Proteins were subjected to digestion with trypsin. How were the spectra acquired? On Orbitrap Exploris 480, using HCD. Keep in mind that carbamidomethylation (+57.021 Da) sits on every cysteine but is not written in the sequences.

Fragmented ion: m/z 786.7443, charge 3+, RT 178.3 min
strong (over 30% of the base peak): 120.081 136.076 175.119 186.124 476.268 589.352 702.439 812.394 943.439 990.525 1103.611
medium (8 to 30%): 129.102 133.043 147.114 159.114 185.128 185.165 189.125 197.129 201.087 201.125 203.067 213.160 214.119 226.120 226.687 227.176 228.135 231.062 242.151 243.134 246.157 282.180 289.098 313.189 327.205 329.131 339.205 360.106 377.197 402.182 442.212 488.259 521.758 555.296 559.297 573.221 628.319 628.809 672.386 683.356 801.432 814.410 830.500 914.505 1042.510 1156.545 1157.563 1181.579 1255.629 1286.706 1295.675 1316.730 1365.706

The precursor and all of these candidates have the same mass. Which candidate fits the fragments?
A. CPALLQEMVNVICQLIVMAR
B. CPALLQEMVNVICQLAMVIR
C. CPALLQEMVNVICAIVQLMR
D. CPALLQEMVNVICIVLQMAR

Choice A (CPALLQEMVNVICQLIVMAR). How many b and y ions match? 19 for A, 16 for B, 14 for C and 16 for D.

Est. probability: 99%
Fragment annotation: 175.119 [y1], 246.157 [y2], 377.197 [y3], 476.268 [y4], 589.352 [y5], 702.439 [y6], 830.500 [y7], 990.525 [y8], 1103.611 [y9], 1316.730 [y11], 329.131 [b3], 442.212 [b4], 555.296 [b5], 683.356 [b6], 812.394 [b7], 943.439 [b8], 1042.510 [b9], 1156.545 [b10], 1255.629 [b11], 133.043 [a1], 185.128 [internal AL], 185.165 [internal VI-CO], 186.124 [internal VN-CO], 213.160 [internal VI], 214.119 [internal VN], 227.176 [internal LL], 242.151 [internal LQ], 282.180 [internal PAL], 289.098 [internal CQ], 313.189 [internal VNV], 327.205 [internal NVI], 402.182 [internal ICQ]